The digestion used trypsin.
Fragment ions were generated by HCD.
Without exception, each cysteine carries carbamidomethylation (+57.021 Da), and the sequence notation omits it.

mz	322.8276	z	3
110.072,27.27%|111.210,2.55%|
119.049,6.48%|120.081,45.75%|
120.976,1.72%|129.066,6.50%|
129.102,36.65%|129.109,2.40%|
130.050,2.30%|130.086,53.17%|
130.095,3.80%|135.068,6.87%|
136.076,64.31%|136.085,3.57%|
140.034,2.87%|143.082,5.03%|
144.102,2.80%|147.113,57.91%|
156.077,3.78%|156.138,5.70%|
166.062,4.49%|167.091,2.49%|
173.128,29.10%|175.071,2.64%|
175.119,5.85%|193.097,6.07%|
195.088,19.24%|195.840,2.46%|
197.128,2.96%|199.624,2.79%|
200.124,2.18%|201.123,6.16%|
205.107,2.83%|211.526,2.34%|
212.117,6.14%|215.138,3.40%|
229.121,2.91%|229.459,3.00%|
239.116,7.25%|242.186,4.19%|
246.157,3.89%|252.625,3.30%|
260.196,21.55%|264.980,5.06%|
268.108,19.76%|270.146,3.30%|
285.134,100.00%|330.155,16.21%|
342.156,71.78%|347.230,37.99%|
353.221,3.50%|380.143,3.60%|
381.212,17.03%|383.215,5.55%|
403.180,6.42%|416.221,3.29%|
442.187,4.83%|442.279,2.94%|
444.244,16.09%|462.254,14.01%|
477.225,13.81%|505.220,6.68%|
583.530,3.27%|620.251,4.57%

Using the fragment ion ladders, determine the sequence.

The 3+ precursor at m/z 322.8276 corresponds to a neutral mass of 965.461 Da.

With water plus a proton (19.018) as the starting point, the y ladder from the C-terminus reads:
y1 147.113: +128.095 = K
y2 260.196: +113.083 = L/I
y3 347.230: +87.034 = S
y4 462.254: +115.024 = possibly D
Going from the last y ion to the whole peptide (MH+): 504.21 = an open gap

b series read N-terminus first; origin at a proton (1.007):
b2 285.134: +284.127 = possibly F + H
b3 342.156: +57.022 = G
b4 505.220: +163.064 = Y
b5 620.251: +115.031 = possibly D
Remaining mass between the last b ion and MH+ - H2O: 328.21 = an open gap

Result: <284.127>GY<115.031>SLK, incomplete where a mass is shown. L stands for leucine or isoleucine, which have the same mass.

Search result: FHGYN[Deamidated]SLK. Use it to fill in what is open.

Gap 284.127 -> FH (284.127)
Gap 115.031 -> N[Deamidated] (115.027)
Its calculated mass is 965.461 Da, and the precursor gives 965.461.

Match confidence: very strong, 99%
Ions assigned:
imm H 110.07
imm F 120.08
y1-H2O 129.10
y1-NH3 130.09
imm Y 136.08
y1 147.11
int. HG-CO 167.09
int. SL-CO 173.13
int. HG 195.09
int. SL 201.12
y2-H2O 242.19
y2 260.20
b2 285.13
b3 342.16
y3 347.23
y4-H2O 444.24
y4 462.25
a4 477.23
b4 505.22
b5 620.25